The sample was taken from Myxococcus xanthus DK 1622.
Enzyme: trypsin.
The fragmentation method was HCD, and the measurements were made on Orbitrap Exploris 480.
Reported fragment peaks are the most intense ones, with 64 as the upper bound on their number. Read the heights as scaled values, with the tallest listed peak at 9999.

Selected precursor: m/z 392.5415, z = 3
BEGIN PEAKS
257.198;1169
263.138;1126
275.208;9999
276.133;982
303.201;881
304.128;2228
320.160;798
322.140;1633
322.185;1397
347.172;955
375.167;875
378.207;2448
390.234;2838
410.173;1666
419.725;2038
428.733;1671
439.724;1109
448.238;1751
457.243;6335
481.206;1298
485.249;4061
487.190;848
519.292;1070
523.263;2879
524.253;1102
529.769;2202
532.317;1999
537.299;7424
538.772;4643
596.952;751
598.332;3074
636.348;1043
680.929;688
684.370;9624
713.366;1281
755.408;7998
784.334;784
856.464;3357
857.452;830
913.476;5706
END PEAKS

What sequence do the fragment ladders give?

Since the precursor at m/z 392.5415 has charge 3+, its neutral mass is 1174.603 Da.

y series, read from the C-terminus, starting from water plus a proton (19.018):
y2 275.208: +256.190 = possibly K + K
y3 390.234: +115.026 = D
y4 537.299: +147.065 = F
y5 684.370: +147.071 = F
y6 755.408: +71.038 = A
y7 856.464: +101.056 = T
y8 913.476: +57.012 = G
What is left from the last y ion to MH+: 262.13 = maybe V + Y; order not shown

b series, N-terminal residue first, counted from a proton (1.007):
b2 263.138: +262.131 = maybe V + Y; order not shown
b3 320.160: +57.022 = G

Combined: [262.131 Da]GTAFFD[256.190 Da]. These steps give only the mass of each gap.

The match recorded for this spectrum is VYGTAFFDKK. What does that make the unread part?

262.131: VY, 262.132 by calculation
256.190: KK, 256.190 by calculation
The whole peptide comes to 1174.602 Da, against 1174.603 measured.

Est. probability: 99%
Marked peaks: y2 = 275.21, y3 = 390.23, y4 = 537.30, y5 = 684.37, y6 = 755.41, y6^2+ = 378.21, y7 = 856.46, y7^2+ = 428.73, y8 = 913.48, y8^2+ = 457.24, y9^2+ = 538.77, b2 = 263.14, b3 = 320.16, y2-H2O = 257.20, y4-H2O = 519.29, y7-H2O^2+ = 419.73, y8-H2O^2+ = 448.24, y9-H2O^2+ = 529.77, internal-YGT-H2O = 304.13, internal-YGT = 322.14, internal-FFD = 410.17, internal-AFFD = 481.21